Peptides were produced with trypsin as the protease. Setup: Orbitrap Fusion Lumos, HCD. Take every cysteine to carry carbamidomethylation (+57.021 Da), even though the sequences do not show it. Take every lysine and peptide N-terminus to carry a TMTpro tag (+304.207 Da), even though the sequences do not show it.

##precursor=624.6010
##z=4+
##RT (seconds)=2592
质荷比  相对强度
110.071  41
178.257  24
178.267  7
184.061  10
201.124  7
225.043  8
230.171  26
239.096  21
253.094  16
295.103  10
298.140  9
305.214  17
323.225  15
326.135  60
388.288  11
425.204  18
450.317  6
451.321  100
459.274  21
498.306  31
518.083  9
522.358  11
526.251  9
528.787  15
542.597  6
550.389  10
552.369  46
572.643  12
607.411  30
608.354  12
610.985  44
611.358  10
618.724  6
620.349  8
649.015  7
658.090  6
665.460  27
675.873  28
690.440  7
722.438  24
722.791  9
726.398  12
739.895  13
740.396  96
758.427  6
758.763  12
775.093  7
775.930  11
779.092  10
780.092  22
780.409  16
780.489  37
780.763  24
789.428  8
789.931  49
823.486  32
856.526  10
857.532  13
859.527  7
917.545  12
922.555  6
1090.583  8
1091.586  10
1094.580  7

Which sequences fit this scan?
- EKEPEEEVHDLTK, 99%

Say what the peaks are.
451.321 y1 | 552.369 y2 | 917.545 y5 | 459.274 y5(2+) | 498.306 b3(2+) | 611.358 b5(2+) | 675.873 b6(2+) | 740.396 b7(2+) | 789.931 b8(2+) | 572.643 b9(3+) | 610.985 b10(3+) | 620.349 precursor-NH3(4+) | 253.094 internal-HD | 110.071 imm(H) | 305.214 tag ion

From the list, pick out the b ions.
b3, b5, b6, b7, b8, b9 and b10.

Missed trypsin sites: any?
The missed-cleavage count is 1, with no cut after K2.